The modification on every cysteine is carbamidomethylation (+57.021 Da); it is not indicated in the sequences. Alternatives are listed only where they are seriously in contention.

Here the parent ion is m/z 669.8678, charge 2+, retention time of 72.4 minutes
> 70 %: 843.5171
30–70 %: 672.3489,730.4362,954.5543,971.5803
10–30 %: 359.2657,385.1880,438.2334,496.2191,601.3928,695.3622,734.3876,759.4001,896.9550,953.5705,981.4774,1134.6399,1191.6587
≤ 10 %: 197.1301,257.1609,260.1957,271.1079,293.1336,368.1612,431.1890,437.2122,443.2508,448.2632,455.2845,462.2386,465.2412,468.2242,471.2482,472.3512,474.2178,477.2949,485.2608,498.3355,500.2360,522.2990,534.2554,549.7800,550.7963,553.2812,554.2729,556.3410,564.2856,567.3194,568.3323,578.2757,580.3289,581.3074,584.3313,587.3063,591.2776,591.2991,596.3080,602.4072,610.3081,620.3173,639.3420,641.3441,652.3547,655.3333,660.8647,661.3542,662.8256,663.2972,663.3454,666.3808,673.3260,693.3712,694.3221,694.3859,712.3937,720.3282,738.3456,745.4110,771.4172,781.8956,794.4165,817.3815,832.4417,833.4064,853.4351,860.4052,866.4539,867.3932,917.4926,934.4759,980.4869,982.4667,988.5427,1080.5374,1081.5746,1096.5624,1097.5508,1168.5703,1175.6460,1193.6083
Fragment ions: [(359.27, "y3"), (472.35, "y4"), (601.39, "y5"), (843.52, "y7"), (954.55, "y8"), (385.19, "b3"), (496.22, "b4"), (738.35, "b6"), (867.39, "b7"), (980.49, "b8"), (1134.64, "y10-H2O"), (720.33, "b6-H2O"), (468.22, "a4"), (660.86, "precursor-H2O(2+)"), (661.35, "precursor-NH3(2+)"), (455.28, "EILV internal"), (485.26, "EIEI internal")]
Proposed peptide: WTPE(-18.01)EIEILVK
Conf.: 0.40
Could also be: WTPE(-18.01)EIELLVK (prob. 0.40)
Observed mass: 1337.721 Da

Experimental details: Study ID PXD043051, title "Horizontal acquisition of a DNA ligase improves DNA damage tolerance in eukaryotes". Sampled organism(s): Adineta vaga. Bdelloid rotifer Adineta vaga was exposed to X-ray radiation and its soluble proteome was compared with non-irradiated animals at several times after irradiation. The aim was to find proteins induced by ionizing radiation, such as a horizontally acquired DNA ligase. Conditions of this sample: material: whole animal soluble protein extract. Proteins were proteolysed with trypsin. Acquisition was done on timsTOF Pro.